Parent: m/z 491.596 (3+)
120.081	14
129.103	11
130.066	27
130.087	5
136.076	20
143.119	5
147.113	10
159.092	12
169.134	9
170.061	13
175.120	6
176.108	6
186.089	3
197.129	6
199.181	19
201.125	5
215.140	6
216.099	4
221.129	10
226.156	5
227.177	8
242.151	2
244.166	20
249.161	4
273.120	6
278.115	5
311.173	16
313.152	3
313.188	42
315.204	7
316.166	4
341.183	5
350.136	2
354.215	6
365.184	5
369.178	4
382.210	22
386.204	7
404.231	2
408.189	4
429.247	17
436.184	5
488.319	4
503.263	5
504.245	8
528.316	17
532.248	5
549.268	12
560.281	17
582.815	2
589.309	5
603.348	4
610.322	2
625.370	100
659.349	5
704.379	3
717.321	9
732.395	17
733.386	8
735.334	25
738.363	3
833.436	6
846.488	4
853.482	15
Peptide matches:
- IGTNYADLPVNAPK, probability 95%
Modified residues: none
Chemical formula: C66H105N17O21
Monoisotopic mass: 1471.7671 Da
Backbone bonds with an ion: 10 of 13
Assigned peaks:
120.081	14 <?>
129.103	11 <y1-18>
130.066	27 <?>
130.087	5 <y1-17>
136.076	20 <Y immonium>
143.119	5 <a2>
147.113	10 <y1>
159.092	12 <?>
169.134	9 <int. PV-28>
170.061	13 <?>
175.120	6 <?>
176.108	6 <?>
186.089	3 <int. NA>
197.129	6 <int. PV>
199.181	19 <?>
201.125	5 <?>
215.140	6 <?>
216.099	4 <int. TN>
221.129	10 <?>
226.156	5 <y2-18>
227.177	8 <?>
242.151	2 <?>
244.166	20 <y2>
249.161	4 <?>
273.120	6 <int. GTN>
278.115	5 <int. NY>
311.173	16 <int. PVN>
313.152	3 <?>
313.188	42 <y6^2+>
315.204	7 <y3>
316.166	4 <?>
341.183	5 <?>
350.136	2 <int. YAD>
354.215	6 <?>
365.184	5 <?>
369.178	4 <b4-17>
382.210	22 <int. PVNA>
386.204	7 <b4>
404.231	2 <?>
408.189	4 <?>
429.247	17 <y4>
436.184	5 <int. GTNY>
488.319	4 <?>
503.263	5 <?>
504.245	8 <?>
528.316	17 <y5>
532.248	5 <b5-17>
549.268	12 <b5>
560.281	17 <?>
582.815	2 <?>
589.309	5 <?>
603.348	4 <?>
610.322	2 <?>
625.370	100 <y6>
659.349	5 <?>
704.379	3 <?>
717.321	9 <b7-18>
732.395	17 <?>
733.386	8 <?>
735.334	25 <b7>
738.363	3 <?>
833.436	6 <?>
846.488	4 <?>
853.482	15 <y8>

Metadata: Digest: trypsin. Fragmentation by HCD; spectra measured on Q Exactive.